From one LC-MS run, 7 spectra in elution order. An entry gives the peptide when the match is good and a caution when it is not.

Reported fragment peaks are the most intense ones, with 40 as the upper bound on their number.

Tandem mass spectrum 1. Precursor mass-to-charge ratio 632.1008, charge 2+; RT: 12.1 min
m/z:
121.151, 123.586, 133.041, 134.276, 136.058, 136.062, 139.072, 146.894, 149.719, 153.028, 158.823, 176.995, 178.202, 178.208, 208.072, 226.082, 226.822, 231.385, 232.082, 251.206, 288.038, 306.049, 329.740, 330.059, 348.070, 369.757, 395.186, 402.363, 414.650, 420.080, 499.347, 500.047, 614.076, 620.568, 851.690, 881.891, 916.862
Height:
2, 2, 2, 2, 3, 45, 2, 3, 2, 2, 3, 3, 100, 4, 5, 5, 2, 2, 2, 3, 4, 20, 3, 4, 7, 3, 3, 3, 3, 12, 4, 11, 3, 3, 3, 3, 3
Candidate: no reliable match
Neutral mass: 1262.187 Da

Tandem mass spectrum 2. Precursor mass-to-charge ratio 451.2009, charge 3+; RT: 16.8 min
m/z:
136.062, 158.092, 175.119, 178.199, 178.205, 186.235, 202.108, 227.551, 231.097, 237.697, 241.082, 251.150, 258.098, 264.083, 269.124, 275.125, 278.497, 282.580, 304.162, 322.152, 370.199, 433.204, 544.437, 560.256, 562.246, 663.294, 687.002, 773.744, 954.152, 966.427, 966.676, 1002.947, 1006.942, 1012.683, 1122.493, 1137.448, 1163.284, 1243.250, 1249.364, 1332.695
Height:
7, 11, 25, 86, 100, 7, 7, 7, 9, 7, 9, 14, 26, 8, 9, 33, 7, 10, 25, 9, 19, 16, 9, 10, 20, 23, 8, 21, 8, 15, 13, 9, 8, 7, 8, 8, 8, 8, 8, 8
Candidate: unknown
Neutral mass: 1350.581 Da

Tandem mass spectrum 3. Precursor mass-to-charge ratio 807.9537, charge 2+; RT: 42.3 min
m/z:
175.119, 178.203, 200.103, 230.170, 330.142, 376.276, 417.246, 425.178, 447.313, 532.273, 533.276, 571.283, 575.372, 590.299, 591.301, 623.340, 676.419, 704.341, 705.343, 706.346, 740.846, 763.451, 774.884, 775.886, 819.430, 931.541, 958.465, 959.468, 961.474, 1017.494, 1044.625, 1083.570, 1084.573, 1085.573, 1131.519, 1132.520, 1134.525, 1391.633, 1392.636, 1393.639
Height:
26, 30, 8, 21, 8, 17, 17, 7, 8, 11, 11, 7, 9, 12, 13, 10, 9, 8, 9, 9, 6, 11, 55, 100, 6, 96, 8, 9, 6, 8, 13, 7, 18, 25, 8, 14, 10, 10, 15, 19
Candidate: no peptide assigned
Neutral mass: 1613.893 Da

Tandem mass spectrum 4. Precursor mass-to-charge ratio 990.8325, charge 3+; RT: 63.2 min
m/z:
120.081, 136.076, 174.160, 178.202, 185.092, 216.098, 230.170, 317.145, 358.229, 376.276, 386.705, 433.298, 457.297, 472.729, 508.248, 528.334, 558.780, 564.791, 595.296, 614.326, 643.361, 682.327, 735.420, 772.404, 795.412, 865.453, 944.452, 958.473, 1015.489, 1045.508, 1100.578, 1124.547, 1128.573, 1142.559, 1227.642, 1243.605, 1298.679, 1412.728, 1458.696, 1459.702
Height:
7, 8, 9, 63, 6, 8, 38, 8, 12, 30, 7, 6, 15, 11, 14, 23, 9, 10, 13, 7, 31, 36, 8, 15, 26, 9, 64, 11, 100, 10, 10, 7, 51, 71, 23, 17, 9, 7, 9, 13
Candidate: unassigned
Neutral mass: 2969.476 Da

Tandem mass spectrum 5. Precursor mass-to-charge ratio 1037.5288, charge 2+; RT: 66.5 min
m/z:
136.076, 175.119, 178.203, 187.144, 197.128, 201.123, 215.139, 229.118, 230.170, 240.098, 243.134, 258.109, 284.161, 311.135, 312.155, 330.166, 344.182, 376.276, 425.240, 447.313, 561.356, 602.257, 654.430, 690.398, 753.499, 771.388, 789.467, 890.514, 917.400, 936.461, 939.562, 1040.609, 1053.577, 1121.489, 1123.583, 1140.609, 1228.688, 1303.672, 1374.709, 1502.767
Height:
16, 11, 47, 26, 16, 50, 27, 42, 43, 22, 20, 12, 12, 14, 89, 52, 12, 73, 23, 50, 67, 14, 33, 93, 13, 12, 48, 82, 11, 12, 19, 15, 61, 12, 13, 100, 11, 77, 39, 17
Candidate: unknown
Neutral mass: 2073.043 Da

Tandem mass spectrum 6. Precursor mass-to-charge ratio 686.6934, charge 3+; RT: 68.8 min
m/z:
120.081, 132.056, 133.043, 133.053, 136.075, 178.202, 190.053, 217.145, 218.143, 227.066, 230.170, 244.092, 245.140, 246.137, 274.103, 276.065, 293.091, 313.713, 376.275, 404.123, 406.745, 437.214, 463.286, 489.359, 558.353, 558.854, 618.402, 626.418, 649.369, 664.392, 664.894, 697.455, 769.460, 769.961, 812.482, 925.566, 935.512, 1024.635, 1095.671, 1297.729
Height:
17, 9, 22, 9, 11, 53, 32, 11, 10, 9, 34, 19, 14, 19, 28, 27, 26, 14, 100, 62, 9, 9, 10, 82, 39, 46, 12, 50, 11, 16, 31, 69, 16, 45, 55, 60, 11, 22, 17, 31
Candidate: [+42.0106]-M[+15.9949]EDSPLPDLRDIELK[+229.1629]
Chance of being right: 0.90
Other possibilities: none found
Bond coverage: 7 of 14; From protein: Leucine rich adaptor protein 1-like (Lurap1l, Q8K2P1); Neutral mass: 2057.058 Da
Fragment matches:
190.05 → b1
230.17 → tag ion
376.28 → y1
489.36 → y2
558.35 → y7(2+)
558.85 → y7(2+) iso1
618.40 → y3
664.39 → y9(2+)
769.46 → y11(2+)

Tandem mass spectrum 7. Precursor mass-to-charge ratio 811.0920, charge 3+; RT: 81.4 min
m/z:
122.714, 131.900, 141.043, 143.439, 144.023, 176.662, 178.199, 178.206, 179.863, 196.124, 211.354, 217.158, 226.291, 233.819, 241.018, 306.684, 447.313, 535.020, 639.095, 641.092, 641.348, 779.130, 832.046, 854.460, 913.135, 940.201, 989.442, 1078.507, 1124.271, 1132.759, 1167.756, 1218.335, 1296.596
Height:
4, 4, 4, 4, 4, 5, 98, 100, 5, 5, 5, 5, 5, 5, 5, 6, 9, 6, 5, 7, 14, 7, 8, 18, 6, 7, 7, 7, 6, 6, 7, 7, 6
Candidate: unknown
Neutral mass: 2430.254 Da

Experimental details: The sample was obtained from Mus musculus. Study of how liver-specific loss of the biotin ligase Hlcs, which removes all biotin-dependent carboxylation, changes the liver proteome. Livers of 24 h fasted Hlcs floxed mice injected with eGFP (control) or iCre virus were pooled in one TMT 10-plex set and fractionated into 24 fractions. Experimental condition: run type: fraction series; material: liver; genotype: Hlcs floxed; time: 24 h fasted; tmt mix: eGFP-injected control and iCre-injected Hlcs liver knockout; fraction: 18. Proteolytic enzyme: trypsin. Instrument = Orbitrap Fusion Lumos; fragmentation = HCD.